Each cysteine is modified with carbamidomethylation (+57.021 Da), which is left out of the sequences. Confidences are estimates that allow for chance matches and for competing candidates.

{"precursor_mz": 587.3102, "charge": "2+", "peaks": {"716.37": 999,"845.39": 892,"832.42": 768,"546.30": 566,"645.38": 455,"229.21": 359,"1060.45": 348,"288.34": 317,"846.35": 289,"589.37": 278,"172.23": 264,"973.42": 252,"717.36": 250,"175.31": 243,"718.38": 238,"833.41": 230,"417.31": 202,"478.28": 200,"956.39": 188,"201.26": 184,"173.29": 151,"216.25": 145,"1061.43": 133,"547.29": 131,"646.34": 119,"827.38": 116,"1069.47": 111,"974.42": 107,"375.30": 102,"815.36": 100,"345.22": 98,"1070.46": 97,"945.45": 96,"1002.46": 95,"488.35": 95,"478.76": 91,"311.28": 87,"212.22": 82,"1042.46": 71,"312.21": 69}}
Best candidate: LSQEAVEEIR - near certain
Molecular formula: C49H84N14O19
Mass error: +1.8 ppm
Share of listed intensity explained: 62%
Backbone bonds with an ion: 9 of 9
Order not fixed by the main ion series: none
Peak annotations: {"y1+": 175.31, "y2+": 288.34, "y3+": 417.31, "y4+": 546.30, "y5+": 645.38, "y6+": 716.37, "y7+": 845.39, "y8+": 973.42, "y9+": 1060.45, "b2+": 201.26, "y7-H2O+": 827.38, "y8-NH3+": 956.39, "y9-H2O+": 1042.46, "b3-H2O+": 311.28, "y4+ 13C": 547.29, "y5+ 13C": 646.34, "y6+ 13C": 717.36, "y7+ 13C": 846.35, "y8+ 13C": 974.42, "y9+ 13C": 1061.43}

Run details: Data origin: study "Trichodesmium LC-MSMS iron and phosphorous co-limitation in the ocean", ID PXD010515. The sample is from Trichodesmium erythraeum IMS101. The protein sample was treated with trypsin for digestion. Mass spectrometer used: Orbitrap Fusion. Expect fragment mass errors of up to 0.5 m/z.